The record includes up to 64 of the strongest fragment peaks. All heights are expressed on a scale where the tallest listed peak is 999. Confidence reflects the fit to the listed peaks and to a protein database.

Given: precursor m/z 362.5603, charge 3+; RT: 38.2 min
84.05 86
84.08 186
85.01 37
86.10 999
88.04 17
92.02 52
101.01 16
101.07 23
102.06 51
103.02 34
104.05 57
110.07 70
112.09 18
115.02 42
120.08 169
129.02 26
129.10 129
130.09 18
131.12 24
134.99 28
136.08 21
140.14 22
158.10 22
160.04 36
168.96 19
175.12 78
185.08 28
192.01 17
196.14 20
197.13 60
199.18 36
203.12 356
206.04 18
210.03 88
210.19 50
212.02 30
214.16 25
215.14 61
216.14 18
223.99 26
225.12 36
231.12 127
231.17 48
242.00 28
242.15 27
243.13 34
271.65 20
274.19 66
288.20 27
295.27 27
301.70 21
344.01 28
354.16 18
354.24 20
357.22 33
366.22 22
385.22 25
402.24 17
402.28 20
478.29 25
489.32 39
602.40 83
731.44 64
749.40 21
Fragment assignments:
  84.05 imm(E-H2O)
  84.08 imm(K-NH3)
  86.10 imm(L/I)
  101.07 imm(Q)
  102.06 imm(E)
  112.09 imm(R-NH3)
  175.12 y1
  214.16 a2
  225.12 b2-NH3
  242.15 b2
  274.19 y2
  301.70 y5 2+
  357.22 y6-H2O 2+
  366.22 y6 2+
  402.28 y3
  478.29 y8-NH3 2+
  489.32 y4
  602.40 y5
  731.44 y6
Candidate sequences:
  LQLELSKVR (0.99)
Monoisotopic mass: 1084.6604 Da
Precursor mass error: -1.3 ppm
Intensity explained: 48%
Cleavages seen: 7 of 8
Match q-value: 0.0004
From protein: Prelamin-A/C (LMNA, P02545)
Residues: 102-110
Protein's organism: Homo sapiens

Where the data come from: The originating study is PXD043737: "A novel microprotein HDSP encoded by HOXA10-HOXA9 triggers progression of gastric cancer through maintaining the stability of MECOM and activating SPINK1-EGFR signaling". The specimen is from Homo sapiens. Digestion of the proteins employed trypsin. Measured on Q Exactive HF (HCD).